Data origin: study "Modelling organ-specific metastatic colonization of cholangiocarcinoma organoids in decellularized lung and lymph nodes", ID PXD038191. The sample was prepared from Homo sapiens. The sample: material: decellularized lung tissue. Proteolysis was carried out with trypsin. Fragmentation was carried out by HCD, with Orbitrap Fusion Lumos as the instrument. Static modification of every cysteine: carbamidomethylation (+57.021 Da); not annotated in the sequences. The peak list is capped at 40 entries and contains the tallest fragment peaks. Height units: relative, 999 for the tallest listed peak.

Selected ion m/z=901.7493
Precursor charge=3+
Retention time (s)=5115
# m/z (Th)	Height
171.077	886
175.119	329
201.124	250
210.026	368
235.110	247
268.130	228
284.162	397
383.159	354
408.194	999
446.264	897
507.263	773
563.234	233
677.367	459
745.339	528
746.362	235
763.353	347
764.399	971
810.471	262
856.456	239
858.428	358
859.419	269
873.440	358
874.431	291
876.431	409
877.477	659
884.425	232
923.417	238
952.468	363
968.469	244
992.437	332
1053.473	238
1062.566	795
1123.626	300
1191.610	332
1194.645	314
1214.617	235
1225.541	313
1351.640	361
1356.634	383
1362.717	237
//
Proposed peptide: TGPCFTVISNQM(+15.99)CQ(+0.98)GQLSGIVCTK - 0.90
Modifications: oxidation on M12 and deamidation on Q14
Theoretical neutral mass: 2702.2172 Da
Precursor mass error: +3.3 ppm
Matched intensity: 46%
Bonds covered: 11 of 23
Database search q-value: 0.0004
Source protein: Fibrillin-1 (FBN1, P35555)
Ions assigned:
y3: 408.194
y4: 507.263
y6: 677.367
y7: 764.399
y8: 877.477
y10: 1062.566
y11: 1191.610
y12: 1351.640
b5: 563.234
b7: 763.353
b8: 876.431
b7-H2O: 745.339
b8-H2O: 858.428
internal TV: 201.124